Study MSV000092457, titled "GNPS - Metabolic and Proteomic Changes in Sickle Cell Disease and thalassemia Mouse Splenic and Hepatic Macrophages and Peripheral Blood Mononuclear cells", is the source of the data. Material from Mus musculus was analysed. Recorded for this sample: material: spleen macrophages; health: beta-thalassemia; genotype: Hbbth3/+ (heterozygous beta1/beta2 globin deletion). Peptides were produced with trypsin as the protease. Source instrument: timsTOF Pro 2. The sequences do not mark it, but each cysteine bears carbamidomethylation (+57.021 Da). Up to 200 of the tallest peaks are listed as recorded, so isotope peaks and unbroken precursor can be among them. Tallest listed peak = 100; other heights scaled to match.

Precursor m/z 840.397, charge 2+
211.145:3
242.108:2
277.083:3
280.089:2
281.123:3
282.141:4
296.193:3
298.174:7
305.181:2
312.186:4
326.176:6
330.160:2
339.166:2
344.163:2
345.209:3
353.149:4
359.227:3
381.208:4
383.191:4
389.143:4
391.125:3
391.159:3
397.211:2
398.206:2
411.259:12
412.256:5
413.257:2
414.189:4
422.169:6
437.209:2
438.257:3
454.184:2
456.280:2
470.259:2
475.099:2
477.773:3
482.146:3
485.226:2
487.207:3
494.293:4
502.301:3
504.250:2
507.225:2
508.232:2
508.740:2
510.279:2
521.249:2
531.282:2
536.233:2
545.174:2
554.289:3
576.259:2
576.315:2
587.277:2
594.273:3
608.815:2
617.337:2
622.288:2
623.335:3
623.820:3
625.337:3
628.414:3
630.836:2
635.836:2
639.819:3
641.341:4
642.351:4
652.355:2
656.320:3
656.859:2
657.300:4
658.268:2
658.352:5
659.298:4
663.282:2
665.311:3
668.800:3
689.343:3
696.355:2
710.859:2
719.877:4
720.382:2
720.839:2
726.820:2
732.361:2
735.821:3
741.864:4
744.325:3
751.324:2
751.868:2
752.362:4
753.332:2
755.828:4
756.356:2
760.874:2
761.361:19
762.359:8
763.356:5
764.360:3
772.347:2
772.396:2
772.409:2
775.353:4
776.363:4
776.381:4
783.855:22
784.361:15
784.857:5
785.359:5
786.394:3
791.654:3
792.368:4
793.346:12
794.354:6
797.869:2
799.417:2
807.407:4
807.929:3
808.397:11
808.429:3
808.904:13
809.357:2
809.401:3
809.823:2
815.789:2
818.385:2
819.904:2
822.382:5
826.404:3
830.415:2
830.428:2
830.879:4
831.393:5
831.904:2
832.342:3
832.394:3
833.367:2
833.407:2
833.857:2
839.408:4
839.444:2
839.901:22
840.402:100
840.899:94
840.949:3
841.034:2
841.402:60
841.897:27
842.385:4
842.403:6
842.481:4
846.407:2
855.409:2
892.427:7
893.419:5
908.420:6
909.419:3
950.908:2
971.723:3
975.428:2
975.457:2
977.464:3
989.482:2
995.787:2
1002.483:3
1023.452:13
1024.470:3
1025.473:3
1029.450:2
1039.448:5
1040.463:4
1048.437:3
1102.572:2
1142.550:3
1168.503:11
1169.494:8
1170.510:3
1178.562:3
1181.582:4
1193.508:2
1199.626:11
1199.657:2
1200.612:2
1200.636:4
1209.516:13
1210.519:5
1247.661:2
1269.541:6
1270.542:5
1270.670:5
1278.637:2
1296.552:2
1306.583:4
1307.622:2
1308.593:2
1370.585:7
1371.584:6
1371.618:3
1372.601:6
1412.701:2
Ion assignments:
| m/z | ion |
|---|---|
| 793.35 | y6 |
| 892.43 | y7 +V |
| 1039.45 | y8 +M[+15.9949] |
| 1168.50 | y9 +E |
| 1269.54 | y10 +T |
| 1370.59 | y11 +T |
| 783.86 | y13++ +PV |
| 211.15 | b2 +LP |
| 411.26 | b4 +VT |
| 641.34 | b6 +TE |
| 975.46 | y8-CH4SO |
| 1306.58 | y11-CH4SO |
| 726.82 | y12-NH3++ |
| 775.35 | y13-NH3++ |
| 494.29 | b5-H2O |
| 623.34 | b6-H2O |
| 808.40 | p-CH4SO++ |
| 831.39 | p-H2O++ |
| 840.40 | p++ |
| 298.17 | int PVT |
| 784.36 | y13++ iso1 |
| 784.86 | y13++ iso2 |
| 785.36 | y13++ iso3 |
| 794.35 | y6 iso1 |
| 808.90 | p-CH4SO++ iso1 |
| 809.40 | p-CH4SO++ iso2 |
| 840.90 | p++ iso1 |
| 841.40 | p++ iso2 |
| 841.90 | p++ iso3 |
| 1270.54 | y10 iso1 |
| 1371.58 | y11 iso1 |
Best match: LPVTTEM[+15.9949]VECSLER
Est. probability: 99%
PTMs: oxidation on M7 | Molecular formula: C69H118N18O26S2 | Calculated monoisotopic mass: 1678.7906 Da | Explained intensity: 46% | Source protein: Polyunsaturated fatty acid 5-lipoxygenase (Alox5, P48999) | Position in protein: 256-269 | Measured neutral mass: 1678.779 Da | Order not fixed by the main ion series: E9-R14
Probably co-isolated: ILDQGEDFPASEMAR (2+), giving b4 470.26, b6 656.32, y7 761.36, y8 908.42, y9 1023.45, y11 1209.52